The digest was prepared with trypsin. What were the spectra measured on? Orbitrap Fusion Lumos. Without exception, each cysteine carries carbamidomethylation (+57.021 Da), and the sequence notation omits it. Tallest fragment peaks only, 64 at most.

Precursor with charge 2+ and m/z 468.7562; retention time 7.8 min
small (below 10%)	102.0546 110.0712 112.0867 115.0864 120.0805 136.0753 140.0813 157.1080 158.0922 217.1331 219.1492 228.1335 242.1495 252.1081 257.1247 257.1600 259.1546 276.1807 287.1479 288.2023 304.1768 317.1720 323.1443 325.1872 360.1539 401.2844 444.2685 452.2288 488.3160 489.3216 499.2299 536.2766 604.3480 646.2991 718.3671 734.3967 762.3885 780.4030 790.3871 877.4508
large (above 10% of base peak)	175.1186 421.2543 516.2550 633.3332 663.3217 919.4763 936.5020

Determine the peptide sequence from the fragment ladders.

The precursor at m/z 468.7562, charge 2+, has a neutral mass of 935.498 Da.

Beginning at water plus a proton (19.018), read the y ions from the C-terminus:
y1 175.1186: +156.1008 = R
y3 421.2543: +246.1357 = a gap that may be F + V (this step gives no order)
y4 536.2766: +115.0223 = D
y5 633.3332: +97.0566 = P
y6 780.4030: +147.0698 = F
MH+ - last y ion: 156.10 = R

b series from the N-terminal end, starting value H+ (1.007):
b2 304.1768: +303.1695 = a gap that may be F + R (this step gives no order)
b4 516.2550: +212.0782 = a gap that may be D + P (this step gives no order)
b5 663.3217: +147.0667 = F
b6 762.3885: +99.0668 = V
From the last b ion up to MH+ less water: 156.11 = R

Assigned peptide RFPDFVR, theoretical mass 935.498 Da.

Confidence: 99%
Peak assignments:
112.0867 → R-NH3 immonium
120.0805 → F immonium
157.1080 → y(1)-H2O
158.0922 → y(1)-NH3
175.1186 → y(1)
257.1600 → y(2)-NH3
276.1807 → a(2)
287.1479 → b(2)-NH3
304.1768 → b(2)
317.1720 → y(5) 2+
360.1539 → FPD internal
421.2543 → y(3)
499.2299 → b(4)-NH3
516.2550 → b(4)
536.2766 → y(4)
633.3332 → y(5)
646.2991 → b(5)-NH3
663.3217 → b(5)
734.3967 → a(6)
762.3885 → b(6)
780.4030 → y(6)
936.5020 → parent